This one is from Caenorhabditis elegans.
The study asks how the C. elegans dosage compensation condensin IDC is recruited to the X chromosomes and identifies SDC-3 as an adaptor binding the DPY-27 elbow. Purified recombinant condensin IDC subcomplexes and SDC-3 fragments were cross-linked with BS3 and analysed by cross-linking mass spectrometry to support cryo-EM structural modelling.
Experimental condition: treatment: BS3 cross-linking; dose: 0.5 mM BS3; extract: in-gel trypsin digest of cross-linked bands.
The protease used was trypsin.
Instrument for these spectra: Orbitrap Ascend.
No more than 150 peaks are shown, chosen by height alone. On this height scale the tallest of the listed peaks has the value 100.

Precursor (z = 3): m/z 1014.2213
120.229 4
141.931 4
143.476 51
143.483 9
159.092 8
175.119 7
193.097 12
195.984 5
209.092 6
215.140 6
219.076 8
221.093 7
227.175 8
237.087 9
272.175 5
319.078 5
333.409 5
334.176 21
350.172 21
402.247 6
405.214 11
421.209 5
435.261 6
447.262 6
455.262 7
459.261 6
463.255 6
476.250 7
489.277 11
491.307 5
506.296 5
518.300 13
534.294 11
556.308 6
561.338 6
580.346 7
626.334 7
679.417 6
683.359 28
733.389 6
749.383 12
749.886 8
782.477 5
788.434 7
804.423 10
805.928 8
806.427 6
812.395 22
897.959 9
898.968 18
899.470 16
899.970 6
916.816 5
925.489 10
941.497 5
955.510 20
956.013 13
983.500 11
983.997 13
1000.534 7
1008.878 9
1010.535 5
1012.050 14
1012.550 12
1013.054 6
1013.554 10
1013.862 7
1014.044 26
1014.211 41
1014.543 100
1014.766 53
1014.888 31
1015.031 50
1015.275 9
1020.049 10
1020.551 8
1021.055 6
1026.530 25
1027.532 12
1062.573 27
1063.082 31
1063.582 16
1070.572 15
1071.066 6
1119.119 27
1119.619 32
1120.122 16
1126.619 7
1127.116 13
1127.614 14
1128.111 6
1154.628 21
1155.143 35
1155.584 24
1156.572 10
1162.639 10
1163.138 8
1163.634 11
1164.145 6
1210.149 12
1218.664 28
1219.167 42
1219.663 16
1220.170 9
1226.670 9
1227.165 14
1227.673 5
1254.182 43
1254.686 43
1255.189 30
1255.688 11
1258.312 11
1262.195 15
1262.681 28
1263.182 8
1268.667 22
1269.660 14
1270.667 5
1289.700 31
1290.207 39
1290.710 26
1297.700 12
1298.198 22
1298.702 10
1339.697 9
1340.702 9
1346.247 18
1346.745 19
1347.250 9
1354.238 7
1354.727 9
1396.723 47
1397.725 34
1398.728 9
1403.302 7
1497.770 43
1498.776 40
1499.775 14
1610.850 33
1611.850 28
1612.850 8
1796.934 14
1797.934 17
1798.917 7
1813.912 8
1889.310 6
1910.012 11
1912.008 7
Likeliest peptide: unassigned
Neutral mass: 3039.642 Da